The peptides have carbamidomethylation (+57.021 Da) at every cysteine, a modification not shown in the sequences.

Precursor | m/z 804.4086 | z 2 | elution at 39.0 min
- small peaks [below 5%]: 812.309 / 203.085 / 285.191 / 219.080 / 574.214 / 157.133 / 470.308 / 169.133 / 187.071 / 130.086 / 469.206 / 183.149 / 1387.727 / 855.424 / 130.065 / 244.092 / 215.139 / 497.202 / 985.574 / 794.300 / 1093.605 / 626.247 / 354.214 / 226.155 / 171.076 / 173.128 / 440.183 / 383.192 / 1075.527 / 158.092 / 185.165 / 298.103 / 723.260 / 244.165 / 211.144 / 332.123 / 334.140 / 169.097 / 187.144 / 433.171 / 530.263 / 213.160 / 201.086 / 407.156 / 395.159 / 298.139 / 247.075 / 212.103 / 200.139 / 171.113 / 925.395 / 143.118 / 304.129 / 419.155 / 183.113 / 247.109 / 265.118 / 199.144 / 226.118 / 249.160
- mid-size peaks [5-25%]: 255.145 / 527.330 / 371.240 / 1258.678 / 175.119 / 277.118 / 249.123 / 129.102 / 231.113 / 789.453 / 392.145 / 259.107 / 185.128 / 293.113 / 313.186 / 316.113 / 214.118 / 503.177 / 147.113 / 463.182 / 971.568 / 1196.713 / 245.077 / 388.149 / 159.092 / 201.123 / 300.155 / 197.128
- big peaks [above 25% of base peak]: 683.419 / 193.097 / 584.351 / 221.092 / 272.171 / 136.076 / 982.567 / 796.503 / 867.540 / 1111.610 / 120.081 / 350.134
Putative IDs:
  GYEFEDAIVGGVVPR 99%
Modifications: none | Elemental formula: C73H110N18O23 | Calculated mass: 1606.7991 Da | Precursor mass error: +2.2 ppm | Matched intensity: 83% | Cleavages seen: 13 of 14 | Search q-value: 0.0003 | Observed mass: 1606.803 Da
Peak assignments: y7 683.419, a2 193.097, y6 584.351, b2 221.092, y2 272.171, immonium Y 136.076, y10 982.567, y8 796.503, y9 867.540, y11 1111.610, immonium F 120.081, b3 350.134, y2-NH3 255.145, y5 527.330, y3 371.240, y12 1258.678, y1 175.119, internal EF 277.118, internal EF-CO 249.123, internal FED 392.145, internal EF-H2O 259.107, internal AI 185.128, internal YE 293.113, internal VGGV 313.186, internal EDA 316.113, internal VGG 214.118, internal FEDA 463.182, internal ED 245.077, internal DAI 300.155, internal VP 197.128, b7 812.309, internal AI-CO 157.133, y4 470.308, internal VP-CO 169.133, internal DA 187.071, a4 469.206, y13 1387.727, b4 497.202, b7-H2O 794.300, y11-H2O 1093.605, b5 626.247, y3-NH3 354.214, internal YEF 440.183, y1-NH3 158.092, internal IV-CO 185.165, internal EDA-H2O 298.103, b6-H2O 723.260, b3-H2O 332.123, internal IV 213.160, b8 925.395, internal YE-CO 265.118, internal VV 199.144

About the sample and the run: Digestion: trypsin. Measured on Q Exactive (HCD).